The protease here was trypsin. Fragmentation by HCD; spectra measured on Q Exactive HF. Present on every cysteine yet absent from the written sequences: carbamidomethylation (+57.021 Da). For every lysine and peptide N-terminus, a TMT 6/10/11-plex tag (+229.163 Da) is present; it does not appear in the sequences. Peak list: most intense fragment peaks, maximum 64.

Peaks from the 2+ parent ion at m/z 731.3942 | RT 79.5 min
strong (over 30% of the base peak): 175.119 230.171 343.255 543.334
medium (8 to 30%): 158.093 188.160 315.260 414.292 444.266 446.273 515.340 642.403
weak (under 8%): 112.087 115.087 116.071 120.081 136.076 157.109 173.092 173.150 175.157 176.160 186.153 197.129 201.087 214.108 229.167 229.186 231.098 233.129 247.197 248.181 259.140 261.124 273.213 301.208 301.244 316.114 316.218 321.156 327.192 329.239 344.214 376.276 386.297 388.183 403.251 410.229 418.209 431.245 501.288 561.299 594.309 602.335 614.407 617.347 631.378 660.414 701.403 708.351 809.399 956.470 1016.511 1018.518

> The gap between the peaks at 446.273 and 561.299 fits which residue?
A residue mass of 115.027, that of aspartate (D), matches the observed gap of 115.026.

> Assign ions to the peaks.
imm(R-NH3) (112.087), y1-H2O (157.109), y1-NH3 (158.093), y1 (175.119), whole tag (230.171), y2-NH3 (259.140), a1 (301.244), int AED (316.114), b1 (329.239), b2 (444.266), y4 (446.273), b3 (501.288), y5 (561.299), b4 (602.335), b5 (701.403), b8 (1016.511), y10 (1018.518)

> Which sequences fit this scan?
- VDGTVAEDVATR 99%
Probable second peptide in the scan: NSYNTFAPYR/2 at m/z 731.37, with b2 (431.245), b3 (594.309), b4 (708.351), b5 (809.399), b6 (956.470)